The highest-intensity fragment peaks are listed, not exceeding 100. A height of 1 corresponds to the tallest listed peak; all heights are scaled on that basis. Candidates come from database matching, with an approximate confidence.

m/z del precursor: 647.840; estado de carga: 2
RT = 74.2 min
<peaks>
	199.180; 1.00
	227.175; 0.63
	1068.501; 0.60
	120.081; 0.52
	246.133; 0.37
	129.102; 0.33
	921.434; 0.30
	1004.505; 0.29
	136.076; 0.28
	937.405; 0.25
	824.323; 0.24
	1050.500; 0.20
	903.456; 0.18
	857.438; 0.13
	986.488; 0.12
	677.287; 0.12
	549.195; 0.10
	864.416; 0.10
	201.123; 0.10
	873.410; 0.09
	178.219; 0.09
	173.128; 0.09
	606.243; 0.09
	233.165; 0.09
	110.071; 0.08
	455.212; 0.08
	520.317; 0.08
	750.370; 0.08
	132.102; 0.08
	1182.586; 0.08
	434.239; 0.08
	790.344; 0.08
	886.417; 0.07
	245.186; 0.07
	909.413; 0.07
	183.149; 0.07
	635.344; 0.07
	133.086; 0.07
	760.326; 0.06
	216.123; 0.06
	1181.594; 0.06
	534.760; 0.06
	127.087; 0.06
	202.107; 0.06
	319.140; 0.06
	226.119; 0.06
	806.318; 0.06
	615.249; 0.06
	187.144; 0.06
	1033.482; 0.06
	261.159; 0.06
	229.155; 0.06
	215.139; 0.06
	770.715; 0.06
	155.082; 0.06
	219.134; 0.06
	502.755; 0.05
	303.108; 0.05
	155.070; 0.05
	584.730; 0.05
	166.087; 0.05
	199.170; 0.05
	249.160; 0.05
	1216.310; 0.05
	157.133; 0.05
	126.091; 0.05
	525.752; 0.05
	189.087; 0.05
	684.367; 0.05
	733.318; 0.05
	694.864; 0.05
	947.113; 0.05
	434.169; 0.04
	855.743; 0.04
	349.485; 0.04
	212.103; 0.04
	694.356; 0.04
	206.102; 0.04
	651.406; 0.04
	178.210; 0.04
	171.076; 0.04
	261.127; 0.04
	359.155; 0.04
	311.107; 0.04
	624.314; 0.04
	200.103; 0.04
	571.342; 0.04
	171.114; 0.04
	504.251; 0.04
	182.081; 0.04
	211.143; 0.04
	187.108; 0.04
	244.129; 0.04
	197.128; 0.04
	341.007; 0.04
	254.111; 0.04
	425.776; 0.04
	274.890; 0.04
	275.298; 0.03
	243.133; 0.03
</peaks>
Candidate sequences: {"ILFGNDDKM[Oxidation]LL": 0.99}
Mods: oxidation on M9 | Elemental formula: C58H95N13O18S | Matched intensity: 50% | Backbone bonds with an ion: 10 of 10 | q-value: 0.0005 | Precursor neutral mass: 1293.665 Da | Residues whose order the peaks leave open: none
Ion assignments: 132.102 is y1, 245.186 is y2, 520.317 is y4, 635.344 is y5, 750.370 is y6, 864.416 is y7, 921.434 is y8, 1068.501 is y9, 534.760 is y9^2, 1181.594 is y10, 227.175 is b2, 903.456 is b8, 1050.500 is b9, 525.752 is b9^2, 571.342 is y5-CH4SO, 857.438 is y8-CH4SO, 1004.505 is y9-CH4SO, 502.755 is y9-CH4SO^2, 986.488 is b9-CH4SO, 199.180 is a2, 233.165 is int(LF-CO), 244.129 is int(DK), 261.127 is int(M[Oxidation]L), 261.159 is int(LF), 319.140 is int(FGN), 359.155 is int(DDK), 434.169 is int(FGND), 504.251 is int(DKM[Oxidation]L), 120.081 is Imm-F

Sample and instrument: The analysed material came from Homo sapiens. Sample details: extract: HLA-I bound peptides (immunoprecipitation). Digestion protocol: none (no protease). For these measurements the instrument was Orbitrap Fusion Lumos and fragmentation was done by HCD.